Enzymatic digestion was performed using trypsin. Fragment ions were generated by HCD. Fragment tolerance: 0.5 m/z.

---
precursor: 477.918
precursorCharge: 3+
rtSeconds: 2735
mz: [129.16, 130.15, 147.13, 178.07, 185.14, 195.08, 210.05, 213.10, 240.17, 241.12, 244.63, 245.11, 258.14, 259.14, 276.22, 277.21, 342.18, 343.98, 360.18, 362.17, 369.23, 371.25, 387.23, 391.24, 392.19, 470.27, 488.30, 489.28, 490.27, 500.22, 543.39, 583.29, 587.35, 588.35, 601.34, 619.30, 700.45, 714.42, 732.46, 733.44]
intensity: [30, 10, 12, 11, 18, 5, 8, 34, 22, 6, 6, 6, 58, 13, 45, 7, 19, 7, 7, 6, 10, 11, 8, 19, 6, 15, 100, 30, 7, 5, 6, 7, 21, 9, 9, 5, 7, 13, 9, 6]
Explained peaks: 147.13 y1+; 276.22 y2+; 391.24 y3+; 587.35 y5+; 700.45 y6+; 258.14 b2+; 387.23 b3+; 619.30 b5+; 732.46 b6+; 129.16 y1-H2O+; 240.17 b2-H2O+; 369.23 b3-H2O+; 601.34 b5-H2O+; 714.42 b6-H2O+; 470.27 b4-H2O+ or y4-H2O+; 488.30 y4+ or b4+; 392.19 y3+ M+1; 588.35 y5+ M+1
Assignment: EKETMIIVPDEK
Match probability: 0.99
Mods: none
Formula: C62H106N14O22S
Share of listed intensity explained: 63%
Bond coverage: 8 of 11